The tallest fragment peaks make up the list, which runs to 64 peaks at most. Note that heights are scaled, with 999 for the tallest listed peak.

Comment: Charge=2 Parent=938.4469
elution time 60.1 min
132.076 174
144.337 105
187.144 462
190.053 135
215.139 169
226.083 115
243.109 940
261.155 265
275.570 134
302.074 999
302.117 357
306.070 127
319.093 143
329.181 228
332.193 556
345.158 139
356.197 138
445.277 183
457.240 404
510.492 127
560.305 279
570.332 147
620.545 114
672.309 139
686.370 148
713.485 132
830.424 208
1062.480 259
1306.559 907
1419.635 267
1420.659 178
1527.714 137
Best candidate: TINQLDENEC(+57.02)VDLANK (prob. 0.90)
Elemental formula: C76H126N22O31S
Error: +6.0 ppm
Matched intensity: 56%
Bonds covered: 9 of 15
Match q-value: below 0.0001
Observed mass: 1874.879 Da
Order taken from the database: T1-I2, D6-E7, N8-V11, N15-K16
What each peak is: 243.109 int NQ, 1306.559 y11, 332.193 y3, 187.144 a2, 457.240 b4, 560.305 y5, 1419.635 y12, 261.155 y2, 1062.480 y9, 329.181 b3, 445.277 y4, 215.139 b2

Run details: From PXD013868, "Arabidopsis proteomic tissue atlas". Organism: Arabidopsis thaliana. The sample: strain: Columbia-0; genotype: wild type. The proteins were cleaved with trypsin. The fragmentation method was HCD, and the measurements were made on Q Exactive HF.